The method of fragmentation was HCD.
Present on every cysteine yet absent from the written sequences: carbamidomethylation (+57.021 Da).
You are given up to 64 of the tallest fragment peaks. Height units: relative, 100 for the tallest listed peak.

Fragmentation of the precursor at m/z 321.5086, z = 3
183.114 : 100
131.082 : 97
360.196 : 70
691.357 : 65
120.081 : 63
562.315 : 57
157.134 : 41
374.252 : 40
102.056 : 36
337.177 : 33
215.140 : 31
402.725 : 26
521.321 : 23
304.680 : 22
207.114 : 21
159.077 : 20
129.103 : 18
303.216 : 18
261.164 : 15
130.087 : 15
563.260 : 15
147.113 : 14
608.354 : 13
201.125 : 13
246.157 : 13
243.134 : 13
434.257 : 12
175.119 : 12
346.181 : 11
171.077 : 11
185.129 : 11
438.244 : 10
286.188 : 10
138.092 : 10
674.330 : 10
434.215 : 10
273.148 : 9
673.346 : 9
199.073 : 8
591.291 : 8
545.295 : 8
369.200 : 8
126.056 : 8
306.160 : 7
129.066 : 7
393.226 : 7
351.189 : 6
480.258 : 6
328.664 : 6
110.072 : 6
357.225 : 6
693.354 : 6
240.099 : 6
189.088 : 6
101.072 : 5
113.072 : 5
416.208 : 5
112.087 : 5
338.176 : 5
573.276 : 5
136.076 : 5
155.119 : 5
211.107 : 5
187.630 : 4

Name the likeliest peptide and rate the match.
SALEQMRK
Estimated confidence: high

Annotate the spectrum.
147.113 (y(1)+) | 303.216 (y(2)+) | 434.257 (y(3)+) | 562.315 (y(4)+) | 691.357 (y(5)+) | 346.181 (y(5)++) | 402.725 (y(6)++) | 438.244 (y(7)++) | 159.077 (b(2)+) | 129.103 (y(1)-H2O+) | 130.087 (y(1)-NH3+) | 286.188 (y(2)-NH3+) | 273.148 (y(4)-NH3++) | 673.346 (y(5)-H2O+) | 674.330 (y(5)-NH3+) | 337.177 (y(5)-H2O++) | 131.082 (a(2)+) | 416.208 (internal QMR) | 101.072 (Imm-Q) | 102.056 (Imm-E) | 112.087 (Imm-R-NH3)